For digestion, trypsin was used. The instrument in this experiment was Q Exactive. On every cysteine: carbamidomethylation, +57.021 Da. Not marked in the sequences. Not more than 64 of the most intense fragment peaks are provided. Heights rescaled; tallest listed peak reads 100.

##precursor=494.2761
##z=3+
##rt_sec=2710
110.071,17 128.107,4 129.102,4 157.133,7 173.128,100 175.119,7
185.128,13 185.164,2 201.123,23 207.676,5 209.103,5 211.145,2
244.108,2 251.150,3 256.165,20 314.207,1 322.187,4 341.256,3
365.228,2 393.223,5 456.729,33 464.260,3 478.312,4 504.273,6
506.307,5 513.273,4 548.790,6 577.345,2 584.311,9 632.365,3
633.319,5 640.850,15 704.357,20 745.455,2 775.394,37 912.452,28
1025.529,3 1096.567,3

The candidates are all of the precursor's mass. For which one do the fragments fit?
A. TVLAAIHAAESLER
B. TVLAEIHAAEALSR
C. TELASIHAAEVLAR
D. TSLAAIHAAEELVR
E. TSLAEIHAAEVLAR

TVLAAIHAAESLER, option A. Counting the matched b and y ions gives 15 for A, 7 for B, 1 for C, 1 for D and 1 for E.

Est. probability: 99%
Labelled peaks:
mz,ion
110.071,imm(H)
157.133,internal-LA-28
173.128,a2
175.119,y1
185.128,internal-LA
201.123,b2
209.103,internal-HA
251.150,internal-IH
256.165,internal-LAA
314.207,b3
322.187,internal-AIH
393.223,internal-AAIH
456.729,y8^2+
504.273,y4
513.273,y9^2+
548.790,y10^2+
584.311,y11^2+
633.319,y5
640.850,y12^2+
704.357,y6
775.394,y7
912.452,y8
1025.529,y9
1096.567,y10